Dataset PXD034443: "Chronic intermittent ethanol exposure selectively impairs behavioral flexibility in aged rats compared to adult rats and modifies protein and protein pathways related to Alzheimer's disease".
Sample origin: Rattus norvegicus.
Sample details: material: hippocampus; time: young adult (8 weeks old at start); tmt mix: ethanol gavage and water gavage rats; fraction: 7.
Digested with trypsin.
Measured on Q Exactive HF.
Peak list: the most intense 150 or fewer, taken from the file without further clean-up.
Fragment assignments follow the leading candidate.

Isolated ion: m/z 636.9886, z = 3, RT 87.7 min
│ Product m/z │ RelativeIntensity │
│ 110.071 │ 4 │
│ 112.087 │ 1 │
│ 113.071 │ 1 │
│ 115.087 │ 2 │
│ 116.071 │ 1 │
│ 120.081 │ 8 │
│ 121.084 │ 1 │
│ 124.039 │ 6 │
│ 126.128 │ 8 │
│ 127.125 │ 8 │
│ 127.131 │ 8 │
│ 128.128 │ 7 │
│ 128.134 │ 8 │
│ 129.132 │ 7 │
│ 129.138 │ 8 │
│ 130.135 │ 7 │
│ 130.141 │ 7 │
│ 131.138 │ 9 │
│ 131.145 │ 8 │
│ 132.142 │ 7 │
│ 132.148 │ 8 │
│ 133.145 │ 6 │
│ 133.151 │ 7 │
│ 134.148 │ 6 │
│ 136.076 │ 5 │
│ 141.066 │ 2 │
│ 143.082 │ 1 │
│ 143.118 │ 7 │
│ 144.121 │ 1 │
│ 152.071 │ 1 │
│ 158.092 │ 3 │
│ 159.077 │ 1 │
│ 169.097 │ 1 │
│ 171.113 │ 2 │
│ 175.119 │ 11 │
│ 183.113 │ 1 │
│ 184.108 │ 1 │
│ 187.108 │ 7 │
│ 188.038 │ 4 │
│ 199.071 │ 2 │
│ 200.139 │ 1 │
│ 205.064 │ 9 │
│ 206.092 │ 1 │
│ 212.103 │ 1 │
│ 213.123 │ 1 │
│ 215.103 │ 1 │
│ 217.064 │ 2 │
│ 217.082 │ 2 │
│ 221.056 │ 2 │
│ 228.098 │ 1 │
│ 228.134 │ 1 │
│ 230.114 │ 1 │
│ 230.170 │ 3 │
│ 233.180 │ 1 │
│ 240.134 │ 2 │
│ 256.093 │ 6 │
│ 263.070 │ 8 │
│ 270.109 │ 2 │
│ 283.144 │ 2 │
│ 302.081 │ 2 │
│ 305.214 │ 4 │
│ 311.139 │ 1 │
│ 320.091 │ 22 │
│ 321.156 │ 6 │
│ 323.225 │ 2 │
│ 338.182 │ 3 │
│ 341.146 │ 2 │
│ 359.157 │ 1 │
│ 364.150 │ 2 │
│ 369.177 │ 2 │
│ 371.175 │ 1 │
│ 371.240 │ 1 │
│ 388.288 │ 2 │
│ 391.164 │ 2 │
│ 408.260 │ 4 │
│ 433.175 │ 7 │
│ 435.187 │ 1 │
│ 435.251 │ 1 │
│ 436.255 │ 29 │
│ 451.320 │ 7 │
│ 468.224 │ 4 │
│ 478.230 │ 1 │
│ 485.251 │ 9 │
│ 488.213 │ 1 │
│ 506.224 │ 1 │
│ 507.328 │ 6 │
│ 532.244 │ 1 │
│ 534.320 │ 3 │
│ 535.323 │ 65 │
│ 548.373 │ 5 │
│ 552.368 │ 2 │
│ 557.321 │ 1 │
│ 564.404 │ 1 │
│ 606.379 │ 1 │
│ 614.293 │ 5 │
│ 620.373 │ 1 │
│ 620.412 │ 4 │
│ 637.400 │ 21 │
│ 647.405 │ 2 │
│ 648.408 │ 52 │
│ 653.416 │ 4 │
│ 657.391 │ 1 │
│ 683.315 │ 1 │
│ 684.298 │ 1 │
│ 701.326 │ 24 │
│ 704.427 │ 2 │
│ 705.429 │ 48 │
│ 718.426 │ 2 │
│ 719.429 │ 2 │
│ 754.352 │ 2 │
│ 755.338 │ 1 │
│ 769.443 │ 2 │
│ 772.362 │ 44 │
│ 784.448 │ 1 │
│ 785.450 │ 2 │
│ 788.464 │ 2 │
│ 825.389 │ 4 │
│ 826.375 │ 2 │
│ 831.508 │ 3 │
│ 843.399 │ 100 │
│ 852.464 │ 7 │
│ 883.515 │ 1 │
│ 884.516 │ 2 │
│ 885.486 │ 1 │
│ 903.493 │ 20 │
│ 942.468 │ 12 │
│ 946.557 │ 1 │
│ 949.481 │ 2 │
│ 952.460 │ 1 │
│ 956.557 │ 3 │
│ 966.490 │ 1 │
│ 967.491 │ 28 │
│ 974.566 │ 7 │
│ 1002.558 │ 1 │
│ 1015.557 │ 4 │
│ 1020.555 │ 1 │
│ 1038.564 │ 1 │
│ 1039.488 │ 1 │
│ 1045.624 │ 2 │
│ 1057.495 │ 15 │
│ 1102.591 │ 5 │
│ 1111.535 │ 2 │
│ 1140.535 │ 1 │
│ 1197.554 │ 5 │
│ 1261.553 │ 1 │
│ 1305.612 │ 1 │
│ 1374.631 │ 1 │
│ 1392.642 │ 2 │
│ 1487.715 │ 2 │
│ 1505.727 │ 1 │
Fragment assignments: 843.399 y(7); 535.323 b(2); 648.408 b(3); 705.429 b(4); 772.362 y(6); 436.255 b(1); 967.491 b(6); 701.326 y(5); 320.091 int(GM[+15.9949]D); 903.493 b(6)-64; 1057.495 y(9); 942.468 y(8); 175.119 y(1); 485.251 y(3); 205.064 int(GM[+15.9949]); 131.138 tag reporter; 120.081 immonium F; 126.128 tag reporter; 128.134 tag reporter; 129.138 tag reporter; 127.125 tag reporter; 132.148 tag reporter; 131.145 tag reporter; 263.070 int(M[+15.9949]D); 127.131 tag reporter; 129.132 tag reporter; 852.464 b(5); 128.128 tag reporter; 130.141 tag reporter; 143.118 int(IG-28); 132.142 tag reporter; 187.108 int(DV-28); 130.135 tag reporter; 133.151 tag reporter; 433.175 int(IGM[+15.9949]D); 133.145 tag reporter; 507.328 a(2); 321.156 y(2)-17; 134.148 tag reporter; 614.293 y(4); 1197.554 y(11)-64; 136.076 immonium Y; 468.224 y(3)-17; 305.214 whole tag; 620.412 a(3); 408.260 a(1); 825.389 y(7)-18; 338.182 y(2); 158.092 y(1)-17; 826.375 y(7)-17; 217.082 int(SE); 199.071 int(SE-18); 283.144 int(FY-28); 788.464 b(5)-64; 141.066 int(AS-18); 364.150 int(SEF); 171.113 int(IG); 754.352 y(6)-18; 115.087 int(AA-28); 949.481 b(6)-18; 1140.535 y(10)-64; 359.157 int(AASE); 1374.631 y(12); 684.298 y(5)-17; 215.103 int(DV); 311.139 int(FY); 143.082 int(AA); 230.114 int(AAS); 755.338 y(6)-17; 1261.553 y(11); 1002.558 b(7)-64; 144.121 int(IG-28) M+1; 159.077 int(AS); 212.103 int(AAS-18); 683.315 y(5)-18; 435.187 int(ASEF); 112.087 immonium R-17; 1039.488 y(9)-18; 121.084 immonium F M+1
Best hit: [+304.2071]-MVIGM[+15.9949]DVAASEFYR [99%]
Precursor mass error: -0.3 ppm
Intensity explained: 82%
Cleavages seen: 13 of 13
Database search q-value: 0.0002
Organism: Rattus norvegicus
Observed mass: 1907.944 Da